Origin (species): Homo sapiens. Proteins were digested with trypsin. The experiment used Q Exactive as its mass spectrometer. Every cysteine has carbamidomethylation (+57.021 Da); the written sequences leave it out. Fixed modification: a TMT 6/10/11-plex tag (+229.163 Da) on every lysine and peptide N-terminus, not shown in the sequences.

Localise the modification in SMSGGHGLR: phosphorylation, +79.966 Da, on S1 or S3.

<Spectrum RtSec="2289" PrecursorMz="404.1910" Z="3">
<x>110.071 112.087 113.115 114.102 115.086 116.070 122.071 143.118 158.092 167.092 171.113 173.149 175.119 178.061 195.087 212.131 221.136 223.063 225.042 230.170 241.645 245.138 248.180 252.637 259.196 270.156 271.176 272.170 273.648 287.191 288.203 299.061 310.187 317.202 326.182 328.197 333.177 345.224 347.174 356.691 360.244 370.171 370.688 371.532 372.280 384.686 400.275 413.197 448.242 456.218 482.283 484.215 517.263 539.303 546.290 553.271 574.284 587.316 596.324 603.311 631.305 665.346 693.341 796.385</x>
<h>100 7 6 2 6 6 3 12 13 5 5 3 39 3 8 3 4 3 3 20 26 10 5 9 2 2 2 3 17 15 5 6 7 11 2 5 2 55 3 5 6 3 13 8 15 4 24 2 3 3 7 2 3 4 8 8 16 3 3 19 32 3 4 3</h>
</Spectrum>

A fit to b1 at 317.202 and b2 at 448.242 is obtained with S3 and not with S1. The modified residue is S3: SMS(+79.97)GGHGLR.

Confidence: almost certain
Fragment annotation: 175.119 is y1, 288.203 is y2, 345.224 is y3, 482.283 is y4, 241.645 is y4^2, 539.303 is y5, 270.156 is y5^2, 596.324 is y6, 317.202 is b1, 448.242 is b2, 158.092 is y1-17, 271.176 is y2-17, 328.197 is y3-17, 665.346 is y7-98, 333.177 is y7-98^2, 796.385 is y8-98, 517.263 is b3-98, 574.284 is b4-98, 631.305 is b5-98, 384.686 is b6-98^2, 413.197 is b7-98^2, 371.532 is precursor-98^3, 143.118 is int. GL-28, 167.092 is int. GH-28, 171.113 is int. GL, 195.087 is int. GH, 110.071 is H immonium, 112.087 is R-17 immonium, 230.170 is intact tag